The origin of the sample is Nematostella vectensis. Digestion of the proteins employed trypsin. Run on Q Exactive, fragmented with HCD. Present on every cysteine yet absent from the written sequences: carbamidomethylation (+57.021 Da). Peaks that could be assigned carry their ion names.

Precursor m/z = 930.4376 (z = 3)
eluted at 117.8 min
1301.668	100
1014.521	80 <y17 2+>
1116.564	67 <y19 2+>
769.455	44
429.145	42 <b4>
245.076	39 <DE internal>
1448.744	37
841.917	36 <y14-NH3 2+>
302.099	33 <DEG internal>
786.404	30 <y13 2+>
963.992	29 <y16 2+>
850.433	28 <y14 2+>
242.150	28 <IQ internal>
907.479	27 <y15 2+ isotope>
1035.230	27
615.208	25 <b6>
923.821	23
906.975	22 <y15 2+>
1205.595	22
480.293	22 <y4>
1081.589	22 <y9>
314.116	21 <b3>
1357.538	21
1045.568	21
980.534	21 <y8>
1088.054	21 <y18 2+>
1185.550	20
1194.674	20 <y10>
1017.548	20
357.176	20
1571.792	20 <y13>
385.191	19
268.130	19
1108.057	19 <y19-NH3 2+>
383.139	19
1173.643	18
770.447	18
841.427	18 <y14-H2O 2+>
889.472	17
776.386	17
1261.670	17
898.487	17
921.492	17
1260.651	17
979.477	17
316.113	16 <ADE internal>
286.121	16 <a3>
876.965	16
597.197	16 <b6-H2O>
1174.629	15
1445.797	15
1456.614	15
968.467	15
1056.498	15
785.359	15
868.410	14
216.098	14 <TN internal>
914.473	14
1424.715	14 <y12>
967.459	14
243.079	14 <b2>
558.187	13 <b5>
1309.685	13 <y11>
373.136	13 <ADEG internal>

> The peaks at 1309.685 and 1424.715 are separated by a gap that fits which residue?
The two peaks differ by 115.030; this matches aspartate (D), residue mass 115.027.

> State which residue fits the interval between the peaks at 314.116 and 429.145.
Spacing 115.029 -> aspartate (D), residue mass 115.027.

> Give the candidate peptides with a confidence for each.
[Gln->pyro-Glu]-QMADEGFTNIQFDDLTGTWRPHVK (confidence 99%)